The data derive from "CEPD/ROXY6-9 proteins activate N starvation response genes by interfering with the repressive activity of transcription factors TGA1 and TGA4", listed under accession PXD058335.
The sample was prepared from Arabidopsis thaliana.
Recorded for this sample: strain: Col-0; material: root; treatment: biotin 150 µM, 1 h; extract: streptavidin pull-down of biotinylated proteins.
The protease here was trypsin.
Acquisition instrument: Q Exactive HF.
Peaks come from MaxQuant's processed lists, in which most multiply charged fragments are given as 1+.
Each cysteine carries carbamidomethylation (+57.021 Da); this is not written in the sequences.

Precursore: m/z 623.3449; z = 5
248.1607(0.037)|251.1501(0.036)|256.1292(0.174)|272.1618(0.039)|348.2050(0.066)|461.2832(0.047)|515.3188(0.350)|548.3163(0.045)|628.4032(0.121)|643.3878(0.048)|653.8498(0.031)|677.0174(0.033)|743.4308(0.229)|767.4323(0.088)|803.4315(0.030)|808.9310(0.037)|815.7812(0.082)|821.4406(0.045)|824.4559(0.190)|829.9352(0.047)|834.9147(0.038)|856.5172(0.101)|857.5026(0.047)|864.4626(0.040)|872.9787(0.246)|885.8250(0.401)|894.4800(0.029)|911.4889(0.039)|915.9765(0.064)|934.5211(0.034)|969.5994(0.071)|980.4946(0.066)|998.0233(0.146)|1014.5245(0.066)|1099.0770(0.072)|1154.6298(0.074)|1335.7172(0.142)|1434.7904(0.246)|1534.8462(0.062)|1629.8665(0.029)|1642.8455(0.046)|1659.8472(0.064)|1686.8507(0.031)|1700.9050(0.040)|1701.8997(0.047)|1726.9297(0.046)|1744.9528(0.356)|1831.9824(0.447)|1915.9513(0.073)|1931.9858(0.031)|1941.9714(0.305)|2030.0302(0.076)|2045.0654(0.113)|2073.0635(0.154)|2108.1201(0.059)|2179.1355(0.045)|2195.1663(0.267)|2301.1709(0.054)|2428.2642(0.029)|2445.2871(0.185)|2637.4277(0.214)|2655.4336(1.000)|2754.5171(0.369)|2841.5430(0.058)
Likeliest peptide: no reliable match